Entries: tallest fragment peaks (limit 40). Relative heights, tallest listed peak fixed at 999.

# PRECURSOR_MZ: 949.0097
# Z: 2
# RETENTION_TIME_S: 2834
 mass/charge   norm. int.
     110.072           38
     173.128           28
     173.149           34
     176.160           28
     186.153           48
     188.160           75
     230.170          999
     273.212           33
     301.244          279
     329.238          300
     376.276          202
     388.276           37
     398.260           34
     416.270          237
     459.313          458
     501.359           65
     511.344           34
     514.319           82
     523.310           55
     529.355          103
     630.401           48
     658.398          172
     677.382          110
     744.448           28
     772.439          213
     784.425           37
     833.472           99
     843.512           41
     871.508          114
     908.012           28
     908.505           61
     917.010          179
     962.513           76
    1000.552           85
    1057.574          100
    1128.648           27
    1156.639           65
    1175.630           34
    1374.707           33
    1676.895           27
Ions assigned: 230.17 [cleaved tag] | 459.31 [y2-64] | 329.24 [b1] | 301.24 [a1] | 416.27 [b2] | 772.44 [b5] | 376.28 [y1] | 917.01 [precursor-64^2] | 658.40 [b4] | 871.51 [b6] | 677.38 [y3-64] | 529.36 [b3] | 1057.57 [b8] | 833.47 [y5-64] | 1000.55 [b7] | 962.51 [y6-64] | 1156.64 [b9] | 501.36 [a3] | 523.31 [y2] | 630.40 [a4] | 843.51 [a6] | 388.28 [a2] | 1175.63 [y8-64] | 511.34 [b3-18] | 398.26 [b2-18] | 1374.71 [b10] | 744.45 [a5] | 1128.65 [a9]
First choice: [+229.1629]-VSLENVEGVW[+31.9898]M[+15.9949]K[+229.1629]
Chance of being right: 90%
Modifications: a TMT 6/10/11-plex tag on the N-terminus, dioxidation on W10, oxidation on M11 and a TMT 6/10/11-plex tag on K12
Mass error: -1.1 ppm
Intensity explained: 89%
Protein: Titin (Ttn, A2ASS6)
Residues: 2385-2396
Protein's organism: Mus musculus
Order not shown by the fragments: none

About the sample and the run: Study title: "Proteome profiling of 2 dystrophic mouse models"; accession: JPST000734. Species of origin: Mus musculus. Sample conditions: strain: C57BL/6 background; material: tibialis anterior muscle; health: mixed: healthy and Duchenne muscular dystrophy models; multiplexed genotypes: wild type, mdx, mdx52 (3 mice each); fraction: IEF fraction 51. Protein digestion was performed with trypsin. Fragment spectra were generated by HCD and measured on Q Exactive.